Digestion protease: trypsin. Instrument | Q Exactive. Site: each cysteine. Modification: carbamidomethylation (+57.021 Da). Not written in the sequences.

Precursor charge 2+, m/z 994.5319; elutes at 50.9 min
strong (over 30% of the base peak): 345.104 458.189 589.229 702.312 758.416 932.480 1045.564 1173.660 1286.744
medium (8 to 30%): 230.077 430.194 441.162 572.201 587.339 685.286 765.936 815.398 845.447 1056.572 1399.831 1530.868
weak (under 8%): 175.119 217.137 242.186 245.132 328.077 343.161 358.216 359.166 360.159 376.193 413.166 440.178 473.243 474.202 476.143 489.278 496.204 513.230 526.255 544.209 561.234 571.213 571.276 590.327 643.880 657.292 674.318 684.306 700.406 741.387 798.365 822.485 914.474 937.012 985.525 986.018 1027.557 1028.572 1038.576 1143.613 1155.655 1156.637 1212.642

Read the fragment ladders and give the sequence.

In neutral form, the 2+ precursor at m/z 994.5319 has a mass of 1987.049 Da.

For the y series, read from the C-terminus and start from water plus a proton (19.018):
y1 175.119: +156.101 = R
y3 376.193: +201.074 = a gap consistent with N + S
y4 489.278: +113.085 = L/I
y5 590.327: +101.049 = T
y7 758.416: +168.089 = a gap consistent with A + P
y8 845.447: +87.031 = S
y9 932.480: +87.033 = S
y10 1045.564: +113.084 = L/I
y11 1173.660: +128.096 = K
y12 1286.744: +113.084 = L/I
y13 1399.831: +113.087 = L/I
y14 1530.868: +131.037 = M
MH+ - last y ion: 457.19 = a gap, not read here

Stepping through the b ions from the N-terminus, beginning from a proton (1.007):
b2 230.077: +229.070 = a gap consistent with D + N
b3 345.104: +115.027 = D
b4 458.189: +113.085 = L/I
b5 589.229: +131.040 = M
b6 702.312: +113.083 = L/I
b7 815.398: +113.086 = L/I
b9 1056.572: +241.174 = a gap consistent with K + L/I
b10 1143.613: +87.041 = S

Reading, N- to C-terminus: <229.070>DLMLLKLSS<168.089>TL<201.074>R (unresolved stretches are given as masses). I and L are not distinguished.

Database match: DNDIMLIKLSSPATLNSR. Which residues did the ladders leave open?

Gap 229.070 -> DN (229.070)
Gap 168.089 -> PA (168.090)
Gap 201.074 -> NS (201.075)
Its calculated mass is 1987.041 Da, and the precursor gives 1987.049.

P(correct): 99%
Ion assignments:
  175.12 y1
  376.19 y3
  489.28 y4
  590.33 y5
  758.42 y7
  845.45 y8
  932.48 y9
  1045.56 y10
  1173.66 y11
  1286.74 y12
  643.88 y12++
  1399.83 y13
  1530.87 y14
  765.94 y14++
  822.49 y15++
  937.01 y17++
  230.08 b2
  345.10 b3
  458.19 b4
  589.23 b5
  702.31 b6
  815.40 b7
  1056.57 b9
  1143.61 b10
  359.17 y3-NH3
  741.39 y7-NH3
  914.47 y9-H2O
  1027.56 y10-H2O
  1155.66 y11-H2O
  1156.64 y11-NH3
  328.08 b3-NH3
  440.18 b4-H2O
  441.16 b4-NH3
  571.21 b5-H2O
  572.20 b5-NH3
  684.31 b6-H2O
  685.29 b6-NH3
  798.37 b7-NH3
  430.19 a4
  561.23 a5
  674.32 a6
  985.53 precursor-H2O++
  986.02 precursor-NH3++
  217.14 int IM-CO
  242.19 int IK
  245.13 int IM
  343.16 int NDI
  358.22 int IML
  360.16 int DIM
  473.24 int DIML
  474.20 int NDIM